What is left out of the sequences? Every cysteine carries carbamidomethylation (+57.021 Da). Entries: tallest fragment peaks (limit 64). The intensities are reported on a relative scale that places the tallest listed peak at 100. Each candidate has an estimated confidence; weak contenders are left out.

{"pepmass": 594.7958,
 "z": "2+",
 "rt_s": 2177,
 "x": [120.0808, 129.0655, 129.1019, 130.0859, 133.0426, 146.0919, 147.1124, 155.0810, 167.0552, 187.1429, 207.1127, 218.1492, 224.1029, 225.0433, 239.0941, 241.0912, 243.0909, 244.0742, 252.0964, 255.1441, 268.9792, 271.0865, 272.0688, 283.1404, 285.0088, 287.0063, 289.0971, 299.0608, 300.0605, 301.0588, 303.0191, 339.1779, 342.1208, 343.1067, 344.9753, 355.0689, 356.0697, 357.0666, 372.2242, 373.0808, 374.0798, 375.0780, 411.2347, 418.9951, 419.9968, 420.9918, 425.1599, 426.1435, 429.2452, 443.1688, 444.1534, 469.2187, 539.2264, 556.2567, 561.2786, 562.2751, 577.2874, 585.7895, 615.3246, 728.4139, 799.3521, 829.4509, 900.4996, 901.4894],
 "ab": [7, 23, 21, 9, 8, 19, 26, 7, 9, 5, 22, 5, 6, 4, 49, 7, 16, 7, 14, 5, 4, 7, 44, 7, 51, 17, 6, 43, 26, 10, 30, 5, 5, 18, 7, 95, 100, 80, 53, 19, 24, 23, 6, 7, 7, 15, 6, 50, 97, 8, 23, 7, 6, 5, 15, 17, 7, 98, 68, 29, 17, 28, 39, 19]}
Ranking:
* QCATLWGPGAK (confidence 0.99)
Modifications: only the fixed ones
Chemical formula: C52H81N15O15S
Calculated mass: 1187.5757 Da
Mass error: +1.1 ppm
Cleavages seen: 8 of 10
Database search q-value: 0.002
Source protein: Snake venom metalloproteinase-disintegrin-like mocarhagin (Q10749)
Neutral mass: 1187.577 Da
Ions assigned:
| m/z | ion |
|---|---|
| 129.1019 | y1-H2O |
| 130.0859 | y1-NH3 |
| 133.0426 | Imm-C(cam) |
| 147.1124 | y1 |
| 218.1492 | y2 |
| 271.0865 | b2-H2O |
| 272.0688 | b2-NH3 |
| 283.1404 | int. GPGA |
| 289.0971 | b2 |
| 342.1208 | b3-H2O |
| 343.1067 | b3-NH3 |
| 372.2242 | y4 |
| 429.2452 | y5 |
| 443.1688 | b4-H2O |
| 444.1534 | b4-NH3 |
| 556.2567 | b5-H2O |
| 585.7895 | precursor-H2O++ |
| 615.3246 | y6 |
| 728.4139 | y7 |
| 799.3521 | b7-H2O |
| 829.4509 | y8 |
| 900.4996 | y9 |

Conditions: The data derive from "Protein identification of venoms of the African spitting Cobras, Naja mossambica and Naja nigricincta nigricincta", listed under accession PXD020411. The study covers Naja mossambica and Naja nigricincta nigricincta. Conditions of this sample: material: venom; extract: unstained SDS-PAGE, in-gel trypsin digestion; method: DDA re-run with precursor exclusion list. Proteolysis: trypsin.